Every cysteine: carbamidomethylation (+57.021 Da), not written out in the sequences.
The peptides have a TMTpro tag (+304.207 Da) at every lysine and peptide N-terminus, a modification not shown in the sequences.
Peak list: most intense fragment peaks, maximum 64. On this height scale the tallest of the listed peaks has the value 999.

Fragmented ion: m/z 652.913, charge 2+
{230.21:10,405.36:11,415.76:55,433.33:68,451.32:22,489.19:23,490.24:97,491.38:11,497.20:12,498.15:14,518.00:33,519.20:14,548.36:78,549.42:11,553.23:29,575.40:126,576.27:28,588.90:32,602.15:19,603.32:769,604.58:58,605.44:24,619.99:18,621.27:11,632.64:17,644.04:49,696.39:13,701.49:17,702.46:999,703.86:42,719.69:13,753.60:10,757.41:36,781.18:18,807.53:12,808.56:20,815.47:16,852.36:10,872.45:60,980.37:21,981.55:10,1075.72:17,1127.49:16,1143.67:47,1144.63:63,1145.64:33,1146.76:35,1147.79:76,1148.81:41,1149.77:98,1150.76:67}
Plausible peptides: {"QGIPGPK": "very likely, 85%", "QGLPGPK": "long shot, 15%"}
Modified residues: only the fixed ones; Elemental formula: C47[13C]14H103N11[15N]4O15; Monoisotopic mass: 1303.8109 Da; Order taken from the database: P4-G5
Annotation (top candidate): 451.32 y1 | 490.24 b2 | 491.38 b2 M+1 | 548.36 y2 | 549.42 y2 M+1 | 575.40 a3 | 603.32 b3 | 644.04 p-H2O²⁺ | 702.46 y4 | 757.41 b5 | 872.45 y6

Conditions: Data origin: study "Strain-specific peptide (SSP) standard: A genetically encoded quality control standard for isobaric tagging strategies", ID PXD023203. The sample is from Mus musculus. Cleavage enzyme: trypsin. The mass spectrometer used was Orbitrap Eclipse, with CID as the fragmentation method. MS2 resolution: low (0.5 m/z tolerance).